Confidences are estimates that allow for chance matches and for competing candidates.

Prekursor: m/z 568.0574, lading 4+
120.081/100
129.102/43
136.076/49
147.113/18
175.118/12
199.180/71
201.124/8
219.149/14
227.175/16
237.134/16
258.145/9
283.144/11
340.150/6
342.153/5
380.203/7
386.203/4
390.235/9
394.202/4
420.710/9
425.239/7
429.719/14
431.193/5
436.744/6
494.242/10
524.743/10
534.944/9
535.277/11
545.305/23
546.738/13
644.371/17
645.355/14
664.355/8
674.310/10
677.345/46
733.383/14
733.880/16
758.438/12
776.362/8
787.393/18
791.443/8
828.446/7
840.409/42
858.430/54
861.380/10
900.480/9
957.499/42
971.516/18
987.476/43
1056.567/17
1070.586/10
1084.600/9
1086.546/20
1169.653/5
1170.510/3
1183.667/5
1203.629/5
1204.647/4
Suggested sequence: IISSDRDLLAVVFYGTEKDK (0.98)
Mods: none | Error: +0.1 ppm | Cleavages seen: 10 of 19 | From protein: X-ray repair cross-complementing protein 6 (XRCC6, P12956) | Protein positions: 75-94 | Protein's organism: Homo sapiens
Explained peaks:
147.113: y1
390.235: y3
677.345: y6
840.409: y7
420.710: y7 2+
987.476: y8
494.242: y8 2+
1086.546: y9
227.175: b2
787.393: b7
394.202: b7 2+
900.480: b8
1084.600: b10
1183.667: b11
129.102: y1-H2O
199.180: a2
201.124: internal IS
258.145: internal EK
120.081: immonium F
136.076: immonium Y

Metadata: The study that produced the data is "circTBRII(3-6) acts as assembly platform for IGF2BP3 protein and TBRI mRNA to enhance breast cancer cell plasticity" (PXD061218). Biological source: Homo sapiens. Sample conditions: strain: MDA-MB-231; material: cell lysate; extract: RNA pull-down with biotinylated antisense probe, on-bead tryptic digest. Proteins were cut into peptides with trypsin. The fragmentation method was HCD, and the measurements were made on Orbitrap Exploris 480.